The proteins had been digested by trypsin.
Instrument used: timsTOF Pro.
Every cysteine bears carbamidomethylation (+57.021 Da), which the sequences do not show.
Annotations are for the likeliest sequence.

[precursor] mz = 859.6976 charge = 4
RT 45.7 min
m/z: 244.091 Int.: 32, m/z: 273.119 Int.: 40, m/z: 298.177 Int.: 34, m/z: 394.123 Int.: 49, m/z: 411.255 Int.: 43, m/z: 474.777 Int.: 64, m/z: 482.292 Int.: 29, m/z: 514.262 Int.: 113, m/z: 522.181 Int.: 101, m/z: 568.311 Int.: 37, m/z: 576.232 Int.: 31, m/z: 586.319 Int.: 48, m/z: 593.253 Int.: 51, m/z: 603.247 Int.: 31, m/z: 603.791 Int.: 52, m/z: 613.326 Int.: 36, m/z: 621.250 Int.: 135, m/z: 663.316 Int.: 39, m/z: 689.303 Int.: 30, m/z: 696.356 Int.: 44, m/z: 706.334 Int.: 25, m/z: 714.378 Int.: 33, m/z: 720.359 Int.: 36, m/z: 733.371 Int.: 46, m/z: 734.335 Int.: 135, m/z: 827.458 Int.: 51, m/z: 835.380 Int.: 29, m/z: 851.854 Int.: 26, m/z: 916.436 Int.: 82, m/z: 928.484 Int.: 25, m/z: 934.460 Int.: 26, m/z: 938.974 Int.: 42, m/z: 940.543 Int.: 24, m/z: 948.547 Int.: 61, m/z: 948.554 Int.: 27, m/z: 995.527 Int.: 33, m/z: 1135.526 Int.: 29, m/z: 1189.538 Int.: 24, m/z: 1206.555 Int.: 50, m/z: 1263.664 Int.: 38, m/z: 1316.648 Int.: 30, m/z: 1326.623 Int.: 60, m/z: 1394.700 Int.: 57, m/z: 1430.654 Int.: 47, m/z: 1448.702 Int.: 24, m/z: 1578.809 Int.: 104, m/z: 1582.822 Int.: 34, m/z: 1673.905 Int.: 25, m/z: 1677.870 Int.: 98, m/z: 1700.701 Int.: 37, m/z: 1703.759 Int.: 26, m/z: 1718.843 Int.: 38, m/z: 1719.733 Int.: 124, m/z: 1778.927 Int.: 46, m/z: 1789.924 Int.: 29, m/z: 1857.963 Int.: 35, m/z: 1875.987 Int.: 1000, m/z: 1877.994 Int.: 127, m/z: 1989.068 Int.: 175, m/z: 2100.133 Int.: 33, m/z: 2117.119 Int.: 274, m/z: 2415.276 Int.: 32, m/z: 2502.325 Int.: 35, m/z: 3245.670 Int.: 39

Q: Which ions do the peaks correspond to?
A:
mz,ion
948.547,y9
474.777,y9²⁺
1263.664,y12
1394.700,y13
733.371,y14²⁺
1578.809,y15
1677.870,y16
1778.927,y17
1875.987,y18
1989.068,y19
2117.119,y20
2415.276,y23
2502.325,y24
244.091,b3
522.181,b5
621.250,b6
734.335,b7
835.380,b8
934.460,b9
1135.526,b11
1206.555,b12
1857.963,b18
1448.702,y14-NH3
2100.133,y20-NH3
603.247,b6-H2O
916.436,b9-H2O
1189.538,b12-NH3
1430.654,b14-NH3
593.253,a6
273.119,int. SNA
298.177,int. PTV
394.123,int. DYD

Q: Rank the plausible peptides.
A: GADYDVITVSNALQIPTVIAMAEDAGHRPVGVR
Est. probability: 99%

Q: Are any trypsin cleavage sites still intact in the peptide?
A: None present.

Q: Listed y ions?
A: y9, y12, y13, y14, y15, y16, y17, y18, y19, y20, y23 and y24.

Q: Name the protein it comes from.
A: 6,7-dimethyl-8-ribityllumazine synthase 2 (ribH2, Q9A8J4), residues 35 to 67.

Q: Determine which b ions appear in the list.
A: b3, b5, b6, b7, b8, b9, b11, b12 and b18.